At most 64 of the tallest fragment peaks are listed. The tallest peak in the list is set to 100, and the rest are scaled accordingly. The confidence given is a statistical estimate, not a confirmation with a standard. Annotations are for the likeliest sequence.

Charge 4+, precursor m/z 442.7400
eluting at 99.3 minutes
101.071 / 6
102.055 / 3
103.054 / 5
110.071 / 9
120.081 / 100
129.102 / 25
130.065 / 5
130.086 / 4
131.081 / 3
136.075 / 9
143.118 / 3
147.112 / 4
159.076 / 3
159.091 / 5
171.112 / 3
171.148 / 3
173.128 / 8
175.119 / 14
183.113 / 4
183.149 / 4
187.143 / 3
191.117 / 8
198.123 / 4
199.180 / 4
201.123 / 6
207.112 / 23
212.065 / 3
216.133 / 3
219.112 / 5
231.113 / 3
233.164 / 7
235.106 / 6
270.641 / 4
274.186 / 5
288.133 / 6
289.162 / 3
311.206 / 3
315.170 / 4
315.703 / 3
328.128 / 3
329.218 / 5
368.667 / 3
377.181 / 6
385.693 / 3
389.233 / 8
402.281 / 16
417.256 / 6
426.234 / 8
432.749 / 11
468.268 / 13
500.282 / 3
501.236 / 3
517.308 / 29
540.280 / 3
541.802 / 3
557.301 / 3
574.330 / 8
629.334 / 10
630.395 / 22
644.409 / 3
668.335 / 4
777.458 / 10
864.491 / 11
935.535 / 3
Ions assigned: 175.119 = y(1); 274.186 = y(2); 402.281 = y(3); 517.308 = y(4); 630.395 = y(5); 315.703 = y(5)^2; 777.458 = y(6); 389.233 = y(6)^2; 864.491 = y(7); 432.749 = y(7)^2; 935.535 = y(8); 468.268 = y(8)^2; 541.802 = y(9)^2; 216.133 = b(2); 329.218 = b(3); 557.301 = b(5); 500.282 = y(4)-17; 198.123 = b(2)-18; 311.206 = b(3)-18; 426.234 = b(4)-17; 540.280 = b(5)-17; 270.641 = b(5)-17^2; 668.335 = b(6)-18; 131.081 = int. AS-28; 159.076 = int. AS; 173.128 = int. SL-28; 183.113 = int. SL-18; 191.117 = int. FA-28; 201.123 = int. SL; 207.112 = int. SF-28; 219.112 = int. FA; 235.106 = int. SF; 120.081 = F immonium
Putative peptide: KSLNNQ[Deamidated]FASFIDKVR, very likely, 85% / KSLNN[Deamidated]QFASFIDKVR, long shot, 5%
These differ only in where the modification sits.
Calculated monoisotopic mass: 1766.9315 Da
Mass error: -0.4 ppm
Share of listed intensity explained: 69%
Protein match: Keratin, type II cytoskeletal 1 (KRT1, P04264)
Order taken from the database: K1-S2

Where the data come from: Sample: Homo sapiens. Fragmentation | HCD.